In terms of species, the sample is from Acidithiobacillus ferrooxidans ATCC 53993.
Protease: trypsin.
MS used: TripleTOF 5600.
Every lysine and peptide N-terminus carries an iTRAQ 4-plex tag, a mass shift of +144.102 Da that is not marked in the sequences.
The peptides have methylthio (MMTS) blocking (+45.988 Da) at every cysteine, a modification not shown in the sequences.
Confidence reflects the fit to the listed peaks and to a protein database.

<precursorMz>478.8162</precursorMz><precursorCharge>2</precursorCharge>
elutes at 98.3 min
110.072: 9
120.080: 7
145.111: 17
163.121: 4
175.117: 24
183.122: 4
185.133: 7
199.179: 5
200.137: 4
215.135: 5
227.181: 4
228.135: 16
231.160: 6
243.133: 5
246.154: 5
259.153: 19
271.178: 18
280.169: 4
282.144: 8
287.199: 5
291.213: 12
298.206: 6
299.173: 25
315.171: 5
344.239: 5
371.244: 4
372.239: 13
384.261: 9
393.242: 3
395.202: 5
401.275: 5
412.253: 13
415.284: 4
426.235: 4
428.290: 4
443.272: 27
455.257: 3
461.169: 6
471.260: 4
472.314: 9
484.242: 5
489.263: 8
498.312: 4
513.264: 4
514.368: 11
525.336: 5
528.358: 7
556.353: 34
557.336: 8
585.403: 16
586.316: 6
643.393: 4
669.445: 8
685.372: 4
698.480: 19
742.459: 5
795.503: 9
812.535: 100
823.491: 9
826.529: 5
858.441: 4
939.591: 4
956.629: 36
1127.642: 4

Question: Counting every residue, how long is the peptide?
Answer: 7 residues in total.

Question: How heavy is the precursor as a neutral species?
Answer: The value is 955.618 Da, the product of (m/z − 1.00728) and 2.

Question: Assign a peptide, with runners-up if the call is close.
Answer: NLALLLR
Match confidence: very high

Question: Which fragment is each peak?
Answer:
175.117  y1
231.160  a1
259.153  b1
271.178  y2-NH3
344.239  a2
372.239  b2
384.261  y3-NH3
415.284  a3
443.272  b3
514.368  y4
528.358  a4
556.353  b4
585.403  y5
669.445  b5
698.480  y6
956.629  precursor